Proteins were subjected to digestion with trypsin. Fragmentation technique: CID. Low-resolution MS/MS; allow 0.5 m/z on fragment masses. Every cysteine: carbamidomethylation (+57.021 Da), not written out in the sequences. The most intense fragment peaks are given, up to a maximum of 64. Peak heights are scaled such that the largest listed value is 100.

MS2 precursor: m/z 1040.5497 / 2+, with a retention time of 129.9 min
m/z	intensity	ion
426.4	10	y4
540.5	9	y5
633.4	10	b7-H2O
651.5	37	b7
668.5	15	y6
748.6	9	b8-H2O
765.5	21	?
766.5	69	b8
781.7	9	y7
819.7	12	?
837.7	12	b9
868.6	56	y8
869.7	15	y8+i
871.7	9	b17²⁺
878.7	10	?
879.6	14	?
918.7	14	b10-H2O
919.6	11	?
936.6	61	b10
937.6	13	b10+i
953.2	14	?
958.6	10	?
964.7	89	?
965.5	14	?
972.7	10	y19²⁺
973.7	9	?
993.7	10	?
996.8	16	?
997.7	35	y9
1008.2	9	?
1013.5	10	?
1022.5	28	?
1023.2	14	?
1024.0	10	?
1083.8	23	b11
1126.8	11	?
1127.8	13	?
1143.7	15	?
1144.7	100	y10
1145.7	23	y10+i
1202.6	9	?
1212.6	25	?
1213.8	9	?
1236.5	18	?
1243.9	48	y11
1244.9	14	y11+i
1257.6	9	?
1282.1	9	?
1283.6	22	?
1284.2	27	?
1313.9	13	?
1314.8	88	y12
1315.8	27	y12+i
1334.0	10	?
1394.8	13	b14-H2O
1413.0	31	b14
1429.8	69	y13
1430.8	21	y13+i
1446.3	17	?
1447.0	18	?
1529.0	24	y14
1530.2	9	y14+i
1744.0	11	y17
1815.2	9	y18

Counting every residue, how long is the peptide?
Residues: 20.

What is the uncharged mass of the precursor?
(m/z − 1.00728) × 2 = 2079.085 Da.

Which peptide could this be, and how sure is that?
K[Label:13C(6)15N(2)]EAGSAVDAVFESIQNSLAK[Label:13C(6)15N(2)]
Assignment confidence: 0.99
Also possible: n/a

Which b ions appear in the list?
b7, b8, b9, b10, b11, b14 and b17.